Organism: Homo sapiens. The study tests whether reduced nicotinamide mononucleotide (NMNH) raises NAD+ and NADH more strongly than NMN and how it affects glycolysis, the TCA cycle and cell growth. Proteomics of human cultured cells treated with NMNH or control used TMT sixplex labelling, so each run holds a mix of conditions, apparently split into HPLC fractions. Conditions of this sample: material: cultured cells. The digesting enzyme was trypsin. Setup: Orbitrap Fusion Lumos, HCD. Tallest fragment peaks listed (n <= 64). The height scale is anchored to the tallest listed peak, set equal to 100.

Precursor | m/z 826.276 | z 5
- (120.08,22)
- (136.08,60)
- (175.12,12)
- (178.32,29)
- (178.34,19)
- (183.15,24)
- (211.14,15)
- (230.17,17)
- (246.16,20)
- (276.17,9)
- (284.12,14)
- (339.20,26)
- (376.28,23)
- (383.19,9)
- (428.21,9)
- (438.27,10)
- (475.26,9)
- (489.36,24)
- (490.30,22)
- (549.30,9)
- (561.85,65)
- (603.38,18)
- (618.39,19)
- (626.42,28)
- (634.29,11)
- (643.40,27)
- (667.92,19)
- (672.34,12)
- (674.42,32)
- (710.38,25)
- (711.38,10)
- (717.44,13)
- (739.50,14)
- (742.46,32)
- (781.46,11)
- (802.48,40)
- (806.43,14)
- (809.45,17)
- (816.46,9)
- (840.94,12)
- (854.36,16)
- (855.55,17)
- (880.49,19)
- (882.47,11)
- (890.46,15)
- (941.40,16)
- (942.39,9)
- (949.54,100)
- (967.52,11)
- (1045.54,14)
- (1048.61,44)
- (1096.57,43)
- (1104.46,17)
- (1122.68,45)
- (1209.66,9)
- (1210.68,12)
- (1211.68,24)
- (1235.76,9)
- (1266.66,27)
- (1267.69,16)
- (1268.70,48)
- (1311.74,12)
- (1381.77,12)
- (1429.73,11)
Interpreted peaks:
  376.28 y1
  489.36 y2
  626.42 y3
  739.50 y4
  1122.68 y8
  561.85 y8++
  1235.76 y9
  618.39 y9++
  667.92 y10++
  428.21 b4
  672.34 b6
  882.47 b8
  1045.54 b9
  284.12 internal-PGE
  339.20 internal-PLQ
  383.19 internal-PGEV
  438.27 internal-PLQV
  120.08 imm F
  136.08 imm Y
  230.17 cleaved tag
Ranked matches:
1) LAQDPFPLYPGEVLEK(+229.16)DITPLQVVLPNTALHLK(+229.16) | highly likely, 90%
Elemental formula: C188[13C]8H314N42[15N]2O52 | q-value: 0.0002